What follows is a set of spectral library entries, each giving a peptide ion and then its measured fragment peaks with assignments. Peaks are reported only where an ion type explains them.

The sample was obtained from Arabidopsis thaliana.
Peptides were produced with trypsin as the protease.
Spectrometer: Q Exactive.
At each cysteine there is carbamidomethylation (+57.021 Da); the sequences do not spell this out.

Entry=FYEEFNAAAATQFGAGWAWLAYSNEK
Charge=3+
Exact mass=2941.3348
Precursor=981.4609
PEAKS
120.082 | 691 immonium F
129.103 | 96 y1-H2O
136.076 | 351 immonium Y
147.114 | 116 y1
159.092 | 929 immonium W
186.089 | 76 int NA
205.099 | 84 int FG
265.119 | 99 int YE-CO
276.135 | 89 int QF
283.145 | 581 a2
293.115 | 115 int YE
300.171 | 77 int WL
311.140 | 283 b2
333.157 | 164 int FNA
371.210 | 97 int AWL
373.178 | 101 y3-NH3
390.200 | 333 y3
422.158 | 101 int YEE
440.181 | 141 b3
477.233 | 751 y4
569.226 | 161 b4
640.297 | 835 y5
711.334 | 999 y6
824.420 | 713 y7
830.341 | 82 b6
884.350 | 92 b7-NH3
901.377 | 216 b7
955.390 | 135 b8-NH3
972.417 | 151 b8
1010.499 | 845 y8
1026.429 | 103 b9-NH3
1043.456 | 180 b9
1081.537 | 831 y9
1114.485 | 101 b10
1267.618 | 181 y10
1324.637 | 370 y11
1395.678 | 104 y12
1452.698 | 296 y13
1599.779 | 139 y14
$$$$
ID confidence: 99%